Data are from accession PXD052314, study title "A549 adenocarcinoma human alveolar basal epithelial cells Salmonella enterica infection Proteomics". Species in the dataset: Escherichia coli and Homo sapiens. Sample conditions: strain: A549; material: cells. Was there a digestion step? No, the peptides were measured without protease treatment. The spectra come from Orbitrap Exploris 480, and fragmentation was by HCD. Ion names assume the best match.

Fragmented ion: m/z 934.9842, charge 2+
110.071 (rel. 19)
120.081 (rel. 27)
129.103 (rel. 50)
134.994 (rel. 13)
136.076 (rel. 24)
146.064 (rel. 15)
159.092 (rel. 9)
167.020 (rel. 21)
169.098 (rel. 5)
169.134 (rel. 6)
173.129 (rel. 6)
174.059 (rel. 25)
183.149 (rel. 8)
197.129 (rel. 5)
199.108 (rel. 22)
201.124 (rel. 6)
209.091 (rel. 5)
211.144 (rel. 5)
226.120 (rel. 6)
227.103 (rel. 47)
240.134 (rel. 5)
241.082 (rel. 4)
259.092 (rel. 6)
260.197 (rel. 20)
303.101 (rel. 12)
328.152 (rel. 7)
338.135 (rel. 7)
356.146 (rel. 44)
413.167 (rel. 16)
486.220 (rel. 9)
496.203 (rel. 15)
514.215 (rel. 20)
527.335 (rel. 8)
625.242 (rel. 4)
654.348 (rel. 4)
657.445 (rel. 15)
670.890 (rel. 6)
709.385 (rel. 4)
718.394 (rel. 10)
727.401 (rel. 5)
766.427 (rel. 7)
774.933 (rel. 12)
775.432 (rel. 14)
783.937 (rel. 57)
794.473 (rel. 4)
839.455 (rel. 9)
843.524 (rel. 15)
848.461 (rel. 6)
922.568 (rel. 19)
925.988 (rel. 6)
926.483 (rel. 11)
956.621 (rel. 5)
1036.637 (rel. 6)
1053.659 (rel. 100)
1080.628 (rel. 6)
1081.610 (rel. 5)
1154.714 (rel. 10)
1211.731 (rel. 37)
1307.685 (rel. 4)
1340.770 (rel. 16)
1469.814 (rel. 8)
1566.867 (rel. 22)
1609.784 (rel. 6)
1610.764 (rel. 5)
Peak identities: 260.197 -> y2 +KL; 657.445 -> y5 +RLQ; 843.524 -> y6 +W; 1053.659 -> y8 +PL; 527.335 -> y8++; 1154.714 -> y9 +T; 1211.731 -> y10 +G; 1340.770 -> y11 +E; 670.890 -> y11++; 1469.814 -> y12 +E; 1566.867 -> y13 +P; 783.937 -> y13++; 848.461 -> y14++ +E; 174.059 -> b1 +[Acetyl]-M; 303.101 -> b2 +E; 1609.784 -> b13; 1036.637 -> y8-NH3; 774.933 -> y13-H2O++; 775.432 -> y13-NH3++; 839.455 -> y14-H2O++; 146.064 -> a1; 925.988 -> parent-H2O++; 183.149 -> int. PL-CO; 199.108 -> int. TP; 209.091 -> int. EP-H2O; 211.144 -> int. PL; 227.103 -> int. EP; 241.082 -> int. EE-H2O; 259.092 -> int. EE; 338.135 -> int. EPE-H2O; 356.146 -> int. EPE; 413.167 -> int. PEEG; 514.215 -> int. PEEGT; 794.473 -> int. PLWRLQ; 159.092 -> imm. W; 926.483 -> parent-H2O++ iso1
First choice: [Acetyl]-MEPEEGTPLWRLQKL, probability 0.99
Calculated mass: 1867.9502 Da; Mass error: +1.9 ppm; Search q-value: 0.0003; Protein match: COMM domain-containing protein 8 (COMMD8, Q9NX08); Protein positions: 1-15; Taxon: Homo sapiens